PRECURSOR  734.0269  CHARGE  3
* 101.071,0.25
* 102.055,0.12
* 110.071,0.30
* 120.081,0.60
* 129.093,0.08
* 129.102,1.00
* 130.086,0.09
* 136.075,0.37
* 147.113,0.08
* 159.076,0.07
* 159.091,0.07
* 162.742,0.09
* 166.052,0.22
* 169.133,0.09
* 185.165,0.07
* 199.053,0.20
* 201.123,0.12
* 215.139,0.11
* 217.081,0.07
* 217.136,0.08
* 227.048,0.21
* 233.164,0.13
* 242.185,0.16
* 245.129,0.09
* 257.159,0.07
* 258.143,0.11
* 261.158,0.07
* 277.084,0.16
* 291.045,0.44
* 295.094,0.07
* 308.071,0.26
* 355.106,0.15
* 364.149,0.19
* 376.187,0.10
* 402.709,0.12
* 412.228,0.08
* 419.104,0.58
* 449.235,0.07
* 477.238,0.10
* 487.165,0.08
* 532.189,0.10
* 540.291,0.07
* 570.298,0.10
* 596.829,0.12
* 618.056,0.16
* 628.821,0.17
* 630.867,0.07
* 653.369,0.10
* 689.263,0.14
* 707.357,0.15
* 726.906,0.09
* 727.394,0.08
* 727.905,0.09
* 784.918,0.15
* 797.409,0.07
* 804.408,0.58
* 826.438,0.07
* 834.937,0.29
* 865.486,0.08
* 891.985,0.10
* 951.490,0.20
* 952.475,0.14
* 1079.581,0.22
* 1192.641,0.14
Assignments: y1 +K = 147.113, y3 +HQ = 412.228, y5 +SA = 570.298, y6 +H = 707.357, y7 +P = 804.408, y7(2+) = 402.709, y8 +F = 951.490, y9 +K = 1079.581, y9(2+) = 540.291, y10 +L = 1192.641, y10(2+) = 596.829, y11(2+) +I = 653.369, y12(2+) +F = 726.906, y14(2+) +TD = 834.937, b2 +C[Pyro-carbamidomethyl]M[Oxidation] = 291.045, b3 +Q = 419.104, b4 +L = 532.189, y1-H2O = 129.102, y1-NH3 = 130.086, y2-H2O = 257.159, y2-NH3 = 258.143, y14-NH3(2+) = 826.438, b2-CH4SO = 227.048, b3-CH4SO = 355.106, internal SA = 159.076, internal LT = 215.139, internal TD = 217.081, internal FI-CO = 233.164, internal LK = 242.185, internal FP = 245.129, internal FI = 261.158, internal TDF = 364.149, internal DFI = 376.187, Q immonium = 101.071, H immonium = 110.071, F immonium = 120.081
Peptide candidates:
1. C[Pyro-carbamidomethyl]M[Oxidation]QLTDFILKFPHSAHQK - 90%
Modifications: cyclised carbamidomethylation on C1 and oxidation on M2
Theoretical neutral mass: 2199.0605 Da
Precursor error: -0.7 ppm
Explained intensity: 68%
Protein's organism: Homo sapiens
Measured neutral mass: 2199.059 Da

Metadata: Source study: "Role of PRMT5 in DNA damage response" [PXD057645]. In terms of species, the sample is from Homo sapiens. Digested with trypsin. Note that the data were acquired on Orbitrap Exploris 240 with HCD fragmentation.